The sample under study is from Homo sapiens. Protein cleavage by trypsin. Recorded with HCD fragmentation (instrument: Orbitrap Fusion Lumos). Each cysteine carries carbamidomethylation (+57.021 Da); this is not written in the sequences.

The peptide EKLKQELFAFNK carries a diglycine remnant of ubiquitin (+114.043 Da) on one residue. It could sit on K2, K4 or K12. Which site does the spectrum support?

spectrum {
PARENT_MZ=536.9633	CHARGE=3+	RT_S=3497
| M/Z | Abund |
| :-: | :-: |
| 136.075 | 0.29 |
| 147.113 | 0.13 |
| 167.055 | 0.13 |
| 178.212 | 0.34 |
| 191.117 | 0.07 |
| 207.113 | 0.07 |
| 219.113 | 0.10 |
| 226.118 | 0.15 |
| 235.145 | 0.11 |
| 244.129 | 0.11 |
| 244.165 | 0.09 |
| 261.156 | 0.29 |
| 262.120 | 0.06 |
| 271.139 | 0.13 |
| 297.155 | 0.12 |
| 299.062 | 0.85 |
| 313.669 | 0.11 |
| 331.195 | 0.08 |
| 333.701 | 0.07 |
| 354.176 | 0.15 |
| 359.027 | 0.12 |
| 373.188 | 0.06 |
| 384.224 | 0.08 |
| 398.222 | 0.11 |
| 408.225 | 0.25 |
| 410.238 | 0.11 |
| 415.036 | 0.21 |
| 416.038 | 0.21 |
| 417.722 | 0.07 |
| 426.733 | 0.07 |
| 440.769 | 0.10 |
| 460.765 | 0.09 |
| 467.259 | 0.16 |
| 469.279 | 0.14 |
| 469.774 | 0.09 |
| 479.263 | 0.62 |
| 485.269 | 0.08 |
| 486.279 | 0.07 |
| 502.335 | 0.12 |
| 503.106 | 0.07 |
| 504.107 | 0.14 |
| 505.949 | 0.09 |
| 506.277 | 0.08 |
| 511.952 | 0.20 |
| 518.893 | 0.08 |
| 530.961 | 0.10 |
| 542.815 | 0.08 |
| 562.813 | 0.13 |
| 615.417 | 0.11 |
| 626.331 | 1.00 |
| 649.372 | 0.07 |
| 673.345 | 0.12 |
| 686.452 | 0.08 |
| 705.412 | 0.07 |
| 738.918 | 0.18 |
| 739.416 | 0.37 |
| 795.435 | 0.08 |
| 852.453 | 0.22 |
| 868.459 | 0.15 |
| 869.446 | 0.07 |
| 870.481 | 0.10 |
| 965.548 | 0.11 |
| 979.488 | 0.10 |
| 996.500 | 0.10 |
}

The modified site is K2, giving EK(gg)LKQELFAFNK. Checked against b3 at 485.269 and y9++ at 562.813: K2 fits, no fit for K4. Putting the modification on K2 matches y4 at 479.263, y5 at 626.331 and y6 at 739.416; putting it on K12 does not.

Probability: 0.99
Peak labels:
ion	m/z
y1	147.113
internal FA-CO	191.117
internal FA	219.113
y2-NH3	244.129
y2	261.156
internal FN	262.120
y5++	313.669
b2-H2O	354.176
y3	408.225
b6-H2O++	426.733
b3-H2O	467.259
y4	479.263
b3	485.269
parent-H2O+++	530.961
y9++	562.813
y5	626.331
y6	739.416
b6-H2O	852.453
y7	868.459
b7-H2O	965.548
y8-NH3	979.488